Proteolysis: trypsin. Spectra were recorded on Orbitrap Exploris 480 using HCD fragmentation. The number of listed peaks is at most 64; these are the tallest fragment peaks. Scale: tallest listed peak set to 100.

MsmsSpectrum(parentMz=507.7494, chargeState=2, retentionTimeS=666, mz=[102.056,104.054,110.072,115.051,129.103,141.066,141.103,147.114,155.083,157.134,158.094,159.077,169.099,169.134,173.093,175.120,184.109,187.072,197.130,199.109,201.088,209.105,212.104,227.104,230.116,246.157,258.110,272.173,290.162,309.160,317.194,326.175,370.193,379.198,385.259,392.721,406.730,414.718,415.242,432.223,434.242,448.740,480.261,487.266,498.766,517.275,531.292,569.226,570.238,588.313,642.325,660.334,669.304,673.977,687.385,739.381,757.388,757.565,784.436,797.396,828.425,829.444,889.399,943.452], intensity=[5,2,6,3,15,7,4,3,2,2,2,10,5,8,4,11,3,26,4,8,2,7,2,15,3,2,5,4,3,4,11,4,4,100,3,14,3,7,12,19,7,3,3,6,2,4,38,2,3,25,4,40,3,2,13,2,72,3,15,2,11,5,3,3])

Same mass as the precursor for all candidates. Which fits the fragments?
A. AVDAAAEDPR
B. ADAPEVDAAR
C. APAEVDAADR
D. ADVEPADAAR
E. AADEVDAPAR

B, i.e. ADAPEVDAAR.

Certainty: firm
Identified fragments:
| m/z | ion |
|---|---|
| 379.198 | y7++ |
| 757.388 | y7 |
| 660.334 | y6 |
| 531.292 | y5 |
| 187.072 | b2 |
| 432.223 | y4 |
| 227.104 | internal PE |
| 828.425 | y8 |
| 175.120 | y1 |
| 317.194 | y3 |
| 159.077 | a2 |
| 199.109 | internal PE-CO |
| 414.718 | y8++ |
| 258.110 | b3 |
| 102.056 | imm. E |
| 169.099 | internal AP |
| 642.325 | y6-H2O |
| 370.193 | y7-H2O++ |
| 141.103 | internal AP-CO |
| 326.175 | internal PEV |
| 943.452 | y9 |
| 230.116 | a3 |
| 246.157 | y2 |
| 158.094 | y1-NH3 |
| 739.381 | y7-H2O |